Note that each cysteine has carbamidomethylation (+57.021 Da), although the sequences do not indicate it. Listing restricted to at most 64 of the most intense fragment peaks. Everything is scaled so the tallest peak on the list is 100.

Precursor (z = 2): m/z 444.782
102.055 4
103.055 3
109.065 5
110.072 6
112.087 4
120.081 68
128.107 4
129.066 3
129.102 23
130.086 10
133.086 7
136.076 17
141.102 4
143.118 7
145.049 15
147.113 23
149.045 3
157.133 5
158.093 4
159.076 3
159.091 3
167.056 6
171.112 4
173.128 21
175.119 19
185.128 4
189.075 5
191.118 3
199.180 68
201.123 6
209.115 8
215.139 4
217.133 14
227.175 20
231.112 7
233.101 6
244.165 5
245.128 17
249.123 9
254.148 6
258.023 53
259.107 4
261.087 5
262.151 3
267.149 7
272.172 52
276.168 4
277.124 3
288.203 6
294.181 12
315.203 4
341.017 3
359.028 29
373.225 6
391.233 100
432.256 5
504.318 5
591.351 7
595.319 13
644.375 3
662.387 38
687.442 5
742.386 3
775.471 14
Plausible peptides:
1. ILASIPFK - 0.99
Intensity explained: 56% | Bond coverage: 7 of 7
Peaks accounted for: y3 (391.233), imm F (120.081), a2 (199.180), y6 (662.387), y1-H2O (129.102), y1 (147.113), internal-SI-CO (173.128), b2 (227.175), internal-PF (245.128), internal-PF-CO (217.133), y7 (775.471), y2 (294.181), y1-NH3 (130.086), y5 (591.351), y3-H2O (373.225), internal-SI (201.123), internal-LA-CO (157.133), y4 (504.318), y2-H2O (276.168), internal-LA (185.128), y6-H2O (644.375), internal-AS (159.076)

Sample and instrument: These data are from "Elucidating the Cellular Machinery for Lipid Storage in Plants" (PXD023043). The sample was sourced from Nicotiana benthamiana. Sample details: material: leaf GFP affinity capture eluate; extract: GFP-Trap pull-down, in-gel trypsin digest. Proteins were proteolysed with trypsin. Acquired on Q Exactive.